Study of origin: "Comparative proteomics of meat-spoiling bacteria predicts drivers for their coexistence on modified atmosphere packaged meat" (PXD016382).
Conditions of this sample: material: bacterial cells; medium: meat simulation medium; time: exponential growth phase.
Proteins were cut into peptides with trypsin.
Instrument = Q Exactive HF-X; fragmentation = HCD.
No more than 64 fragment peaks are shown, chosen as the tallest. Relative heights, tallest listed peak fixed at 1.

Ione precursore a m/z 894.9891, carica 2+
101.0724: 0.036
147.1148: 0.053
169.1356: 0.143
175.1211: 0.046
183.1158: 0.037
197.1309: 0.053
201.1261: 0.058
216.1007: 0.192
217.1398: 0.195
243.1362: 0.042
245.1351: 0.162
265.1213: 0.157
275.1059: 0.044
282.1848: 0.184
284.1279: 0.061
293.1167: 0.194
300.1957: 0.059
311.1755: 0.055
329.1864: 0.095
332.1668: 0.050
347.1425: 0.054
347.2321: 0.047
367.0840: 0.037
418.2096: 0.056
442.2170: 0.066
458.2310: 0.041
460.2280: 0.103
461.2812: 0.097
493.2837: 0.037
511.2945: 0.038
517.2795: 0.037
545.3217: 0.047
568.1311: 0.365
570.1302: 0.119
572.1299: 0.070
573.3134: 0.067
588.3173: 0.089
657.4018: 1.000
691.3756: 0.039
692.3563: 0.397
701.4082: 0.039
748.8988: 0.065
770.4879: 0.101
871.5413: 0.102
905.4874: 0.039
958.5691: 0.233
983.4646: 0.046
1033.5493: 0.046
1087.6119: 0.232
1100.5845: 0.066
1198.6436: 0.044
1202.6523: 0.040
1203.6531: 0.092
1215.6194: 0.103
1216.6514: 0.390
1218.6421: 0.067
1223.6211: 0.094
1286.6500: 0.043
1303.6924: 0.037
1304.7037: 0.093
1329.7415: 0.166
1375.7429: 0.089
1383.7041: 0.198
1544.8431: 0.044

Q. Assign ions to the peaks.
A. y1 +K 147.1148, y3 +SL 347.2321, y4 +N 461.2812, y6 +PV 657.4018, y7 +I 770.4879, y8 +T 871.5413, y9 +S 958.5691, y10 +E 1087.6119, y11 +E 1216.6514, y12 +L 1329.7415, y14 +SQ 1544.8431, b2 +LM 245.1351, b3 +S 332.1668, b4 +Q 460.2280, b5 +L 573.3134, y11-H2O 1198.6436, b4-H2O 442.2170, a2 217.1398, a5 545.3217, PV-CO internal 169.1356, SL-H2O internal 183.1158, PV internal 197.1309, SL internal 201.1261, SQ internal 216.1007, LE internal 243.1362, PVN internal 311.1755, SQL internal 329.1864, MSQ internal 347.1425, SQLE internal 458.2310, PVNSL internal 511.2945, imm Q 101.0724

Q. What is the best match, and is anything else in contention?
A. LMSQLEESTIPVNSLK (99%)

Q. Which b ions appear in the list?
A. b2, b3, b4 and b5.

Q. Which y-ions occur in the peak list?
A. y1, y3, y4, y6, y7, y8, y9, y10, y11, y12 and y14.

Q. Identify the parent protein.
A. Aspartate-semialdehyde dehydrogenase (asd, A0ABM9V7M9, Leuconostoc gasicomitatum), residues 21 to 36; the same sequence is also encoded elsewhere (other genes: 1).

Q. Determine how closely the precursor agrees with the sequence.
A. Calc. m/z 894.9742, error +16.6 ppm.